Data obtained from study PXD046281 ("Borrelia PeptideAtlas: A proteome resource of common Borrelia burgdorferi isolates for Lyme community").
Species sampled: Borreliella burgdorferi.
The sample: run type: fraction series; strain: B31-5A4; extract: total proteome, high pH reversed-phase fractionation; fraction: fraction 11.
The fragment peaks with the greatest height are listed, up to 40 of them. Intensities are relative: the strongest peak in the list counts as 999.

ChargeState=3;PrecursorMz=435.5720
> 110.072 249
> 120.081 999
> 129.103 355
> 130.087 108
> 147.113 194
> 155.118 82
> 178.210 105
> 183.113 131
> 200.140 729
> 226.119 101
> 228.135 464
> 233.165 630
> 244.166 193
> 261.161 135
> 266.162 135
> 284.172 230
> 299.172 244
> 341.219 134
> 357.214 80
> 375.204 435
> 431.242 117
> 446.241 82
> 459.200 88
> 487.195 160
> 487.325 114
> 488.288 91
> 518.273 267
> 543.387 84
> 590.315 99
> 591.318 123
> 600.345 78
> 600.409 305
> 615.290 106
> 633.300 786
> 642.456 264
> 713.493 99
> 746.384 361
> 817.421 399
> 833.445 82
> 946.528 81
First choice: FINLAIN(+0.98)SFHK
Probability: 99%
PTMs: deamidation on N7 | Precursor mass error: +1.3 ppm | Intensity explained: 77% | Neutral mass: 1303.694 Da | Order taken from the database: F1-I2
Annotation: imm. H at 110.072 | imm. F at 120.081 | y1-18 at 129.103 | y1-17 at 130.087 | y1 at 147.113 | internal IN-28 at 200.140 | internal IN at 228.135 | a2 at 233.165 | b2 at 261.161 | y2-18 at 266.162 | y2 at 284.172 | internal NLA at 299.172 | internal INL at 341.219 | b3 at 375.204 | y3 at 431.242 | internal N(+0.98)SFH at 487.195 | b4 at 488.288 | y4 at 518.273 | y5-18 at 615.290 | y5 at 633.300 | y6 at 746.384 | y7 at 817.421